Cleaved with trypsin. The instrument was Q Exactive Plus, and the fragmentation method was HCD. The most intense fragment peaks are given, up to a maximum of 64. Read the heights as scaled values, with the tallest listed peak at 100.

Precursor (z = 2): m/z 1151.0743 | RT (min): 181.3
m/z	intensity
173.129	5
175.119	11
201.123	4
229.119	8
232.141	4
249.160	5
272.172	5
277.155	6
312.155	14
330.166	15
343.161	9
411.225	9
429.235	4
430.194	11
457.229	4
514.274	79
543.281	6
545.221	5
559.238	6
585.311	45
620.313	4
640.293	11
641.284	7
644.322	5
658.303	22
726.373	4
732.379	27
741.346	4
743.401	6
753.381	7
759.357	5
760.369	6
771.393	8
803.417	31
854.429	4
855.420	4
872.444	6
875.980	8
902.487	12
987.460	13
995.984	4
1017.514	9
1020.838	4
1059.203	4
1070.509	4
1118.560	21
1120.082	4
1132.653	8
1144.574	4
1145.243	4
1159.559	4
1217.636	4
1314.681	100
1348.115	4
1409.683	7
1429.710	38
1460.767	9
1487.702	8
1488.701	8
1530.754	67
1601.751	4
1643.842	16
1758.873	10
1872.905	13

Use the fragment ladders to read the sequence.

The precursor m/z of 1151.0743 at charge 2+ translates to a neutral mass of 2300.134 Da.

Here is the y series, read from the C-terminus and starting from water plus a proton (19.018):
y1 175.119: +156.101 = R
y2 232.141: +57.022 = G
y 514.274: +282.133 = a gap of unknown composition
y 585.311: +71.037 = A
y 732.379: +147.068 = F
y 803.417: +71.038 = A
y 902.487: +99.070 = V
y 1017.514: +115.027 = D
y 1118.560: +101.046 = T
y 1217.636: +99.076 = V
y 1314.681: +97.045 = P
y 1429.710: +115.029 = D
y 1530.754: +101.044 = T
y 1643.842: +113.088 = L/I
y 1758.873: +115.031 = D
y 1872.905: +114.032 = N
Interval from the last y ion to the full peptide (MH+): 428.24 = a gap of unknown composition

b series, N-terminal end first, starting from the mass of a proton (1.007):
b2 229.119: +228.112 = a gap that could be D + L/I, or E + V, or M + P
b3 330.166: +101.047 = T
b4 429.235: +99.069 = V
b5 543.281: +114.046 = N
b6 658.303: +115.022 = D
b7 771.393: +113.090 = L/I
b8 872.444: +101.051 = T
b9 987.460: +115.016 = D

These singly charged ions give only part of the sequence: {228.112}TVNDLTDPVTDVAFA{282.133}GR. Mass does not tell L from I, so L stands for either.

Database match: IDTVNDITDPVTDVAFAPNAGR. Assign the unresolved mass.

228.112 = ID (calculated 228.111)
282.133 = PNA (calculated 282.133)
The peptide's calculated mass is 2300.128 Da.

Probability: 99%
Assigned peaks: 175.119 -> y1; 201.123 -> a2; 229.119 -> b2; 232.141 -> y2; 312.155 -> b3-H2O; 330.166 -> b3; 343.161 -> internal NDI; 411.225 -> b4-H2O; 429.235 -> b4; 430.194 -> internal DTVN; 514.274 -> y5; 543.281 -> b5; 585.311 -> y6; 640.293 -> b6-H2O; 641.284 -> b6-NH3; 658.303 -> b6; 732.379 -> y7; 753.381 -> b7-H2O; 771.393 -> b7; 803.417 -> y8; 854.429 -> b8-H2O; 872.444 -> b8; 902.487 -> y9; 987.460 -> b9; 1017.514 -> y10; 1118.560 -> y11; 1217.636 -> y12; 1314.681 -> y13; 1429.710 -> y14; 1530.754 -> y15; 1643.842 -> y16; 1758.873 -> y17; 1872.905 -> y18